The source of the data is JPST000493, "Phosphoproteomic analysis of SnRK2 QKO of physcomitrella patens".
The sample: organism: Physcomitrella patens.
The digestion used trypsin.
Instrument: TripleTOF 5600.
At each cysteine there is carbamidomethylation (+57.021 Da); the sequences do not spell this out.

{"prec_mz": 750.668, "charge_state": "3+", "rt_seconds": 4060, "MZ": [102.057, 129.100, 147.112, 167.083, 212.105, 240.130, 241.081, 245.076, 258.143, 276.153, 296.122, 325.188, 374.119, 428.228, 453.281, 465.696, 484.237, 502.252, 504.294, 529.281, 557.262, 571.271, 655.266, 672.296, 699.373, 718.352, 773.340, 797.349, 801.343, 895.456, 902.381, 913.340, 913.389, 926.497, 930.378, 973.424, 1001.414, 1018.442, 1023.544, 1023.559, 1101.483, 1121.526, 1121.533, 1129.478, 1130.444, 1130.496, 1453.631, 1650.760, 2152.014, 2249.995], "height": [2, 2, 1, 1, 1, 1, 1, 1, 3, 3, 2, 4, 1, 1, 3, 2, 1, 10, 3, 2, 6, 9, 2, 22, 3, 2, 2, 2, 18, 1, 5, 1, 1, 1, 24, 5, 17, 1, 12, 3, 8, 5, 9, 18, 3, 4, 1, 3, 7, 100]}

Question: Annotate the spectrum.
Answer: 147.112: y1 +K, 276.153: y2 +E, 502.252: y4 +PE, 797.349: y6 +KS[Phospho], 1121.526: y9 +PNL, 428.228: b4, 557.262: b5 +E, 672.296: b6 +D, 801.343: b7 +E, 930.378: b8 +E, 465.696: b8++, 1001.414: b9 +A, 1129.478: b10 +Q, 1453.631: b13 +PNL, 258.143: y2-H2O, 484.237: y4-H2O, 571.271: y5-H3PO4, 699.373: y6-H3PO4, 926.497: y8-H3PO4, 1023.544: y9-H3PO4, 655.266: b6-NH3, 913.340: b8-NH3, 1650.760: b15-H3PO4, 773.340: a7, 902.381: a8, 973.424: a9, 1101.483: a10, 2249.995: precursor, 212.105: int. PN, 245.076: int. ED, 325.188: int. PNL, 374.119: int. EDE, 453.281: int. PNLK, 102.057: imm E

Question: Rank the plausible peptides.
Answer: RAEAEDEEAQPNLKS[Phospho]PEEK
Estimated probability: 0.99
Runners-up: none in contention

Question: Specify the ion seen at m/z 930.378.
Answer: The identity of the m/z 930.378 peak is b8: the first 8 residues (RAEAEDEE), charge 1+.

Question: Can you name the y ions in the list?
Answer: y1, y2, y4, y6 and y9.

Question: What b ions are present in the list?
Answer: b4, b5, b6, b7, b8, b9, b10 and b13.